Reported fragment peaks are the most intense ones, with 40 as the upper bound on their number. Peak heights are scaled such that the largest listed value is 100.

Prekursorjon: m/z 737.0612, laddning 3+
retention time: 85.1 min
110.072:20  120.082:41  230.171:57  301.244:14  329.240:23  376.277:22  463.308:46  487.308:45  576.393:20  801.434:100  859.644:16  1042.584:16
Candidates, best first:
  [+229.1629]-VASAQDLQAFEDELSK[+229.1629] (90%)
Molecular formula: C91[13C]8H159N21[15N]2O33 | Monoisotopic mass: 2208.1680 Da | Mass error: -2.8 ppm | Matched intensity: 92% | Backbone bonds with an ion: 7 of 15 | Protein: Phospholipase A-2-activating protein (plaa, Q7SXM2) | Location: 304-319 | Residues whose order the peaks leave open: A2-S3, A4-D6, L7-Q8, A9-E13
Fragment assignments:
801.434: b6
230.171: cleaved tag
463.308: y2
487.308: b3
120.082: immonium F
329.240: b1
376.277: y1
576.393: y3
1042.584: b8
301.244: a1

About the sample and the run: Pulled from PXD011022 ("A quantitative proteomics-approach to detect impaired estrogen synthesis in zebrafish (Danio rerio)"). The biological material was derived from Danio rerio. Experimental condition: material: testis; time: 21 days exposure. Digestion protease: trypsin. Data were collected on Q Exactive.